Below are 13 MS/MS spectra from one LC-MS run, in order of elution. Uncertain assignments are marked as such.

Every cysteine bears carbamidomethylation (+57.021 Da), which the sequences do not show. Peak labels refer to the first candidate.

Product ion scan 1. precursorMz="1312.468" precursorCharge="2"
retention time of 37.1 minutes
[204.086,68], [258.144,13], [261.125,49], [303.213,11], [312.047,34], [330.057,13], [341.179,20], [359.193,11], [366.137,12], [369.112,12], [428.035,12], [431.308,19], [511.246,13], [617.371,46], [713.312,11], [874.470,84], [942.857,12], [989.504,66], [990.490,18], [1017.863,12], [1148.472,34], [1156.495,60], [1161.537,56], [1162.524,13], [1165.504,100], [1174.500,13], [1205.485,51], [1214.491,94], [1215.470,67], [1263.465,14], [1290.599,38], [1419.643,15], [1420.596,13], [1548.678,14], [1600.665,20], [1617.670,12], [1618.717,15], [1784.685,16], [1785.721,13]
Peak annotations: y2 +KR at 303.213; y3 +K at 431.308; y5 +GE at 617.371; y7 +QE at 874.470; y8 +D at 989.504; y10 +GD at 1161.537; y11 +E at 1290.599; y12 +E at 1419.643; y13 +E at 1548.678; b3 +TGV at 258.144; b4 +T at 359.193; b4-H2O at 341.179; p-H3PO4++ at 1263.465
Potential peptides:
- TGVTST(ph)S(ph)DS(ph)EEEGDDQEGEKKR, 30%
- TGVTS(ph)TS(ph)DS(ph)EEEGDDQEGEKKR, 25%
- TGVTS(ph)T(ph)SDS(ph)EEEGDDQEGEKKR, 15%
- TGVTS(ph)T(ph)S(ph)DSEEEGDDQEGEKKR, 15%

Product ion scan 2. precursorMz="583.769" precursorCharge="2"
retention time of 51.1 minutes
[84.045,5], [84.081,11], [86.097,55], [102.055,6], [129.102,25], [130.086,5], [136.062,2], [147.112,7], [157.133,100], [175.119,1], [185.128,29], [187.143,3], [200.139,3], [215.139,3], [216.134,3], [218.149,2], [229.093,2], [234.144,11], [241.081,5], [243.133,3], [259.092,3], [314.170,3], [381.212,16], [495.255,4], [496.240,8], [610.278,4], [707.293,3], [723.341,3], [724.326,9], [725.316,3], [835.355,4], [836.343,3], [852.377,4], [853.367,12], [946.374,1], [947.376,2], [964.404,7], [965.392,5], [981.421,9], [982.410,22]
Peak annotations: y1 +K at 147.112; y2 +S at 234.144; y3 +F at 381.212; y4 +N(deam) at 496.240; y5 +N at 610.278; y6 +N at 724.326; y7 +E at 853.367; y8 +E at 982.410; b2 +AI at 185.128; b3 +E at 314.170; y1-H2O at 129.102; y1-NH3 at 130.086; y2-H2O at 216.134; y6-NH3 at 707.293; y7-H2O at 835.355; y7-NH3 at 836.343; y8-H2O at 964.404; a2 at 157.133; internal-IE-CO at 215.139; internal-NN at 229.093; internal-EE-H2O at 241.081; internal-IE at 243.133; internal-EE at 259.092; immonium E-H2O at 84.045; immonium K-NH3 at 84.081; immonium L/I at 86.097; immonium E at 102.055
Potential peptides:
- AIEENNN(deam)FSK, 55%
- AIEENN(deam)NFSK, 30%
- ALEENNN(deam)FSK, 10%

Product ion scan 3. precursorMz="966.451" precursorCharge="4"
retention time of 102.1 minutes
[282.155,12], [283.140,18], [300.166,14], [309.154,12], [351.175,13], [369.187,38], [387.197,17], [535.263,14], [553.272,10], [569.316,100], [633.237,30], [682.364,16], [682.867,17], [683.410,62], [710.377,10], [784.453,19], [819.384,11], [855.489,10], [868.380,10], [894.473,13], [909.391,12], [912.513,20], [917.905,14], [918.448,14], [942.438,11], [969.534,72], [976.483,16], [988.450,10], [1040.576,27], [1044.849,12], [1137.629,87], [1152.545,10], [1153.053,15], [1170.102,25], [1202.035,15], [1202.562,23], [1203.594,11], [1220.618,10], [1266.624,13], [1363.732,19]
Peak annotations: y7 at 683.410; y8 +T at 784.453; y9 +A at 855.489; y10 +G at 912.513; y11 +G at 969.534; y12 +A at 1040.576; y13 +P at 1137.629; y13++ at 569.316; y15 +PE at 1363.732; y15++ at 682.364; b3 +GNK at 300.166; b4 +S at 387.197; b3-H2O at 282.155; b3-NH3 at 283.140; b4-H2O at 369.187; b6-H3PO4 at 553.272; b6-H2O at 633.237; internal-VNH at 351.175; y15++ iso1 at 682.867
Potential peptides:
- GNKSPS(ph)PPDGS(ph)PAATPEIRVNHEPEPAGGATPGATLPK as its M+1 isotope, 40%
- GNKSPS(ph)PPDGSPAAT(ph)PEIRVNHEPEPAGGATPGATLPK as its M+1 isotope, 20%
- GNKSPSPPDGS(ph)PAAT(ph)PEIRVN(deam)HEPEPAGGATPGATLPK, 10%
- GNKS(ph)PSPPDGS(ph)PAATPEIRVNHEPEPAGGATPGATLPK as its M+1 isotope, 5%

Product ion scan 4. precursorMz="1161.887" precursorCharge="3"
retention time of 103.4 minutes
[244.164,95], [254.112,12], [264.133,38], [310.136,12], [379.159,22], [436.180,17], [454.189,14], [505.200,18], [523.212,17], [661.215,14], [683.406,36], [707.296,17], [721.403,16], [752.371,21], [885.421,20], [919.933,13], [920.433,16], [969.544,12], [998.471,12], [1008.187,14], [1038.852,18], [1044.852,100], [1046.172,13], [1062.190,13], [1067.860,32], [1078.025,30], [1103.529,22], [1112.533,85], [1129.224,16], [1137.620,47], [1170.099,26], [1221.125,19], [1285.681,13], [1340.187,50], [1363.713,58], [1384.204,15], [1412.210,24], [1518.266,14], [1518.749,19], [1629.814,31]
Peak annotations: y2 +PK at 244.164; y7 at 683.406; y13 at 1137.620; y15 +PE at 1363.713; y17 +HE at 1629.814; b6 at 661.215; b3-H3PO4 at 254.112; b8-H3PO4 at 707.296; internal-PPD at 310.136; internal-PPDGS at 454.189
Potential peptides:
- S(ph)PSPPDGSPAATPEIRVNHEPEPAGGATPGATLPK as its M+1 isotope, 60%
- SPSPPDGSPAAT(ph)PEIRVN(deam)HEPEPAGGATPGATLPK, 15%
- SPS(ph)PPDGSPAATPEIRVNHEPEPAGGATPGATLPK as its M+1 isotope, 5%

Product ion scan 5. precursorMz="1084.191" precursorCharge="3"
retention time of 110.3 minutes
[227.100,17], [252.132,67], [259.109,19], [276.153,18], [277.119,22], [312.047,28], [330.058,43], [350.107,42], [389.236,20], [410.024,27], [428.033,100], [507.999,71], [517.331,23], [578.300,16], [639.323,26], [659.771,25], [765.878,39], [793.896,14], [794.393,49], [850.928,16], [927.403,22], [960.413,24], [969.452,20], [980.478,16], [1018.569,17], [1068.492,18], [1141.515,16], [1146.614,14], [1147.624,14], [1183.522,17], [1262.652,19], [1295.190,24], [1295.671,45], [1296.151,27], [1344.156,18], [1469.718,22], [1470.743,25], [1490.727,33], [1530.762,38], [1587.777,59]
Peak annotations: y2 +EK at 276.153; y3 +I at 389.236; y4 +K at 517.331; y9 at 1018.569; y10 +Q at 1146.614; y14 at 1530.762; y14++ at 765.878; y15 +G at 1587.777; y15++ at 794.393; y16++ +I at 850.928; y25++ at 1344.156; y25-H3PO4++ at 1295.190; y28-H3PO4++ at 1469.718; b12-NH3++ at 659.771; internal-PAT(ph) at 350.107; y10 iso1 at 1147.624
Potential peptides:
- NVPAT(ph)PPRTGS(ph)PLTIGPGN(deam)DQSATEIKIEK as its M+1 isotope, 55%
- NVPAT(ph)PPRTGS(ph)PLTIGPGNDQ(deam)SATEIKIEK as its M+1 isotope, 30%

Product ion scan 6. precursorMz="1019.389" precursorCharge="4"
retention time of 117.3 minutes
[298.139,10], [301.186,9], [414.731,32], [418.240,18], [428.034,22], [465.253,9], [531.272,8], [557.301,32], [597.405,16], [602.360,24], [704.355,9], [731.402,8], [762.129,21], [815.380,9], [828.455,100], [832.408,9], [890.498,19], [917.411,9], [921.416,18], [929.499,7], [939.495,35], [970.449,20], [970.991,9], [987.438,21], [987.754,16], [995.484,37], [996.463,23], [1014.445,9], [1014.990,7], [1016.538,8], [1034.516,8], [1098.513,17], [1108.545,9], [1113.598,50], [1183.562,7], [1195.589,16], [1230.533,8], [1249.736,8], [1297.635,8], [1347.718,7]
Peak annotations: nothing assigned
Potential peptides: no confident match

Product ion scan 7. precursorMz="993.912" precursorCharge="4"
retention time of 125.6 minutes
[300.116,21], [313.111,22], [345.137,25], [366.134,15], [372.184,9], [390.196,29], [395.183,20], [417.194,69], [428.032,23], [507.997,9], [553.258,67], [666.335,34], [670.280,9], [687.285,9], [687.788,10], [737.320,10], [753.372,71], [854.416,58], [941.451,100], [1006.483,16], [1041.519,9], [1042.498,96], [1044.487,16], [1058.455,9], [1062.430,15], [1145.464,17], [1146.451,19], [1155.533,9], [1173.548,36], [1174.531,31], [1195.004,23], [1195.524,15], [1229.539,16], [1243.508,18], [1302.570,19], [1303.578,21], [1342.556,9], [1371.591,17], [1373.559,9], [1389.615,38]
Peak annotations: y3 +QDK at 390.196; y4 +Y at 553.258; y5 +L at 666.335; y6 +S at 753.372; y7 +T at 854.416; y8 +S at 941.451; y9 +T at 1042.498; y10 +M at 1173.548; y11 +E at 1302.570; y12 +S at 1389.615; b4 at 345.137; y3-H2O at 372.184; y10-H2O at 1155.533; y12-H2O at 1371.591; y23-H3PO4++ at 1342.556; b20-H3PO4++ at 1145.464; b22-H3PO4++ at 1243.508; y11 iso1 at 1303.578
Potential peptides:
- GAESPFEEKSEKQS(ph)S(ph)PDQVS(ph)PVSEMTSTSLYQDK, 45%
- GAESPFEEKS(ph)EKQSS(ph)PDQVS(ph)PVSEMTSTSLYQDK, 25%
- GAESPFEEKS(ph)EKQS(ph)SPDQVS(ph)PVSEMTSTSLYQDK, 5%
- GAESPFEEKS(ph)EKQS(ph)S(ph)PDQVSPVSEMTSTSLYQDK, 5%

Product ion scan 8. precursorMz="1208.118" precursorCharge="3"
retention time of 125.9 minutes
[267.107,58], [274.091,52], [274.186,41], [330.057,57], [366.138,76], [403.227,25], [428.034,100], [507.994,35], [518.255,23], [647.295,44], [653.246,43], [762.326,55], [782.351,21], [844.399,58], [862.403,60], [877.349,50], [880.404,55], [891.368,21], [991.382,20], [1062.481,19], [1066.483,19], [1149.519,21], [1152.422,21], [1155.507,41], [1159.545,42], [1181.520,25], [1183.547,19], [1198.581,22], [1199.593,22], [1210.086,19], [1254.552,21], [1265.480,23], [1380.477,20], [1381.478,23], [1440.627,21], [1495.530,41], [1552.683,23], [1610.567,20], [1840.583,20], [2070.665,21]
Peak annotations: y2 +VR at 274.186; y3 +E at 403.227; y4 +D at 518.255; y5 +E at 647.295; y6 +D at 762.326; y7 +D at 877.349; y8 +N at 991.382; y10 +NC at 1265.480; y11 +D at 1380.477; y12 +D at 1495.530; y13 +D at 1610.567; y15 +DD at 1840.583; b2 +HE at 267.107; b5 +EEQ at 653.246; b7 +KV at 880.404; b8 +W at 1066.483; b9 +D at 1181.520; b12 +EEI at 1552.683; b14++ +ND at 891.368; b7-H2O at 862.403; y11 iso1 at 1381.478
Potential peptides:
- HEEEQKVWDEEINDDDDDDNCNDDEDEVR as its M+1 isotope, 80%
- HEEEQKVWDEEIN(deam)DDDDDDNCNDDEDEVR, 15%

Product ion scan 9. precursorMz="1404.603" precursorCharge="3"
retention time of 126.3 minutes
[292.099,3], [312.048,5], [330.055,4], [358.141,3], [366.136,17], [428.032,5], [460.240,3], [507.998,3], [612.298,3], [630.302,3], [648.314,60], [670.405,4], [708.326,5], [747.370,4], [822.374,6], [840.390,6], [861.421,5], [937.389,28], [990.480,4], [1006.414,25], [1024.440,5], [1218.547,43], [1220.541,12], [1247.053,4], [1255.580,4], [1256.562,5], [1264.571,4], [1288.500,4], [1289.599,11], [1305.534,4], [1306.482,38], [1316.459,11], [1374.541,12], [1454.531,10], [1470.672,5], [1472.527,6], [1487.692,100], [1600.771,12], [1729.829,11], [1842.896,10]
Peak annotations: y6 at 648.314; y7 +V at 747.370; y8 +N at 861.421; y9 +E at 990.480; y11 +PM at 1218.547; y12 +A at 1289.599; y14 +PT at 1487.692; y15 +I at 1600.771; y16 +E at 1729.829; y17 +I at 1842.896; b6 at 708.326; b8 +GG at 822.374; b9 +D at 937.389; b12 +S(ph)PD at 1316.459; b23++ at 1305.534; y6-H2O at 630.302; y14-NH3 at 1470.672; b10-H3PO4 at 1006.414; b14-H3PO4 at 1472.527; internal-PME at 358.141; internal-PEEQK at 612.298
Potential peptides:
- SVYSDRGGDS(ph)PDSS(ph)PEEQKSVIEIPTAPMENVPSTESK as its M+2 isotope, 70%
- SVYSDRGGDS(ph)PDS(ph)SPEEQKSVIEIPTAPMENVPSTESK as its M+2 isotope, 5%
- SVYSDRGGDSPDS(ph)S(ph)PEEQKSVIEIPTAPMENVPSTESK as its M+2 isotope, 5%

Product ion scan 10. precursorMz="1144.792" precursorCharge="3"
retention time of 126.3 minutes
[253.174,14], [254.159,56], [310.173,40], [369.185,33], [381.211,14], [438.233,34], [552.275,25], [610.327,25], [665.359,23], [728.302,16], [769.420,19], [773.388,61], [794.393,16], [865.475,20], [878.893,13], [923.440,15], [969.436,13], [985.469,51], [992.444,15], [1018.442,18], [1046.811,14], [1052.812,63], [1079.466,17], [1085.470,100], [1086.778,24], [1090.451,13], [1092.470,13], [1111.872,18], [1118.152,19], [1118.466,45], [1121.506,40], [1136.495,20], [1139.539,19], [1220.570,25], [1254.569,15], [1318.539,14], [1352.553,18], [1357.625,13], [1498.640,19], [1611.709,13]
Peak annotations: y2 +YK at 310.173; y3 +A at 381.211; y4 +G at 438.233; y5 +N at 552.275; y6 +L at 665.359; y7 +E at 794.393; y8 +E at 923.440; y9 +S(ph) at 1090.451; y11 +VE at 1318.539; y12++ +H at 728.302; b2 +RP at 254.159; b3 +D at 369.185; b5 +IQ at 610.327; b6 +Y at 773.388; b8 +PD at 985.469; b11 +AT(ph)D at 1352.553; y10-H3PO4 at 1121.506; y11-H3PO4 at 1220.570; y12-H3PO4 at 1357.625; b10-H3PO4 at 1139.539; b11-H3PO4 at 1254.569; b13-H3PO4 at 1498.640; b14-H3PO4 at 1611.709
Potential peptides:
- RPDIQYPDAT(ph)DEDITS(ph)HVES(ph)EELNGAYK, 50%
- RPDIQYPDAT(ph)DEDIT(ph)SHVES(ph)EELNGAYK, 45%

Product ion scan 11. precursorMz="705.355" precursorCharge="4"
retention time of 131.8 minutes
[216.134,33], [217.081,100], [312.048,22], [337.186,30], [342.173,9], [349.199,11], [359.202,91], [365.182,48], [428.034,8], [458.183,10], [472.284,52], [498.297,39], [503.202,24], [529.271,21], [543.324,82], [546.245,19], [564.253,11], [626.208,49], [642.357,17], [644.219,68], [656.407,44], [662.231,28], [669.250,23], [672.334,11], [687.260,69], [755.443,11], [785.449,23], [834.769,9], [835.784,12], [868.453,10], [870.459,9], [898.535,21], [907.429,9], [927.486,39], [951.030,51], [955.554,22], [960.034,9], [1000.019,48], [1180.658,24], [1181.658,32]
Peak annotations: y3 +PSR at 359.202; y4 +L at 472.284; y5 +A at 543.324; y6 +L at 656.407; y7 +E at 785.449; y8 +L at 898.535; y9 +G at 955.554; y11 +PQ at 1180.658; b2 +TD at 217.081; y3-NH3 at 342.173; b5-H2O at 458.183; y11 iso1 at 1181.658
Potential peptides:
- TDTGTESKPQGVIRS(ph)PQGLELALPSR as its M+1 isotope, 30%
- TDTGTES(ph)KPQ(deam)GVIRSPQGLELALPSR, 20%
- TDTGTES(ph)KPQGVIRSPQGLELALPSR as its M+1 isotope, 10%
- TDTGTES(ph)KPQGVIRSPQ(deam)GLELALPSR, 10%

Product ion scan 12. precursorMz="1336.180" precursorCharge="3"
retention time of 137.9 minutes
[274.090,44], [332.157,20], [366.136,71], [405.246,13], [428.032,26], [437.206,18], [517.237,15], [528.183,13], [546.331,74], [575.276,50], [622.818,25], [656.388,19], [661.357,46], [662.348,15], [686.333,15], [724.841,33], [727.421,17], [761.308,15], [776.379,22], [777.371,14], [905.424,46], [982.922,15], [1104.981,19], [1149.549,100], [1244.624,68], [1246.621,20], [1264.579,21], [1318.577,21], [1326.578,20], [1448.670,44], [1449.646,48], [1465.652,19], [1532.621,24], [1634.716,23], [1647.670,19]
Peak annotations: y5 at 546.331; y6 +D at 661.357; y7 +D at 776.379; y8 +E at 905.424; y10 +PF at 1149.549; y10++ at 575.276; y14 at 1448.670; y14++ at 724.841; y16 +AN(deam) at 1634.716; y20++ at 982.922; y22++ +PF at 1104.981; b5 at 517.237; internal-PYA at 332.157
Potential peptides:
- GQPYAT(ph)EWS(ph)DDESGNPFGGSEAN(deam)GGANPFEDDSKGVR as its M+1 isotope, 60%
- GQPYAT(ph)EWS(ph)DDESGNPFGGSEANGGAN(deam)PFEDDSKGVR as its M+1 isotope, 30%

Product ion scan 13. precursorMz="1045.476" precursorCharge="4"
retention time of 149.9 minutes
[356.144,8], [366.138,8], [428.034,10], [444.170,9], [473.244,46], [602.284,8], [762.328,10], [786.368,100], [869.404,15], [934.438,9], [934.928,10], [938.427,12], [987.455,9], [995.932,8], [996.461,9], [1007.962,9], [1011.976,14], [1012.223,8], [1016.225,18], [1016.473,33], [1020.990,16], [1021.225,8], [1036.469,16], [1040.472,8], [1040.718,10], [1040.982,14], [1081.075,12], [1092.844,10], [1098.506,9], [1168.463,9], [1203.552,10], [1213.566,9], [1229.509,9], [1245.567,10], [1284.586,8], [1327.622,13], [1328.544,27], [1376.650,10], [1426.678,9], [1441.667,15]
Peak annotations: y5 at 473.244; y6 +E at 602.284; y8 +PS at 786.368; y11 +NST(ph) at 1168.463; b4 at 444.170; b25++ at 1376.650; y9-H3PO4 at 869.404; y13-H3PO4 at 1327.622; y14-H3PO4 at 1426.678; p-H2O++++ at 1040.472; p-NH3++++ at 1040.718
Potential peptides:
- EAENPEGEEKEAATLEGERPLLMEVEKNST(ph)PSEPGSGR as its M+2 isotope, 50%
- EAENPEGEEKEAATLEGERPLLMEVEKNS(ph)TPSEPGSGR as its M+2 isotope, 5%

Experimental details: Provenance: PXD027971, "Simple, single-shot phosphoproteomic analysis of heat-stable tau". Organisms in this study: Macaca mulatta and Rattus norvegicus. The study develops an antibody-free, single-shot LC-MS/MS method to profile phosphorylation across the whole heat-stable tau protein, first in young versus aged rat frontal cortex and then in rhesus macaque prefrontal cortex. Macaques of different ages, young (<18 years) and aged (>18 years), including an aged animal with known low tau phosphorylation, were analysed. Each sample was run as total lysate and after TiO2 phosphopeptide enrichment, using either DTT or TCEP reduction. Sample conditions: material: dorsolateral prefrontal cortex; time: 28.6 years of age; age group: aged; extract: heat-stable fraction, TiO2 phosphopeptide enrichment. Enzymatic digestion was performed using trypsin. The mass spectrometer used for acquisition was Q Exactive.